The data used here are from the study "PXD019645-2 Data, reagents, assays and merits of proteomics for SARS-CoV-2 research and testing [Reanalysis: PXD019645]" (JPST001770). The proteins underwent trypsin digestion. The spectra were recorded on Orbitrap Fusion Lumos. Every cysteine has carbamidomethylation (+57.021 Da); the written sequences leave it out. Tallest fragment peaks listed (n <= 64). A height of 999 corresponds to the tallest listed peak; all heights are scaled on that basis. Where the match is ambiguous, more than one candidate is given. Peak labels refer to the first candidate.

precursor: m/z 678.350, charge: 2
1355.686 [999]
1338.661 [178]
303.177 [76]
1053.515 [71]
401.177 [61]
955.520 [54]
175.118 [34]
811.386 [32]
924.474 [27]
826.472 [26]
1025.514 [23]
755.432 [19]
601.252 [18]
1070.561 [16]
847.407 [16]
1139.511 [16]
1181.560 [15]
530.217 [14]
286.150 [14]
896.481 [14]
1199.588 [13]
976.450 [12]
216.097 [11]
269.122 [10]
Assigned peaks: 175.118 y1+, 269.122 b2-NH3+, 286.150 b2+, 303.177 y2+, 401.177 b3+, 530.217 b4+, 601.252 b5+, 755.432 y6+, 811.386 b7+, 826.472 y7+, 896.481 a8+, 924.474 b8+, 955.520 y8+, 1025.514 a9+, 1053.515 b9+, 1070.561 y9+, 1181.560 b10+, 1199.588 y10+, 1355.686 parent+
Peptide: REDEAPILEQR 99%
Formula: C56H94N18O21
Monoisotopic mass: 1354.6841 Da
Matched intensity: 87%
Backbone bonds with an ion: 9 of 10
Measured neutral mass: 1354.685 Da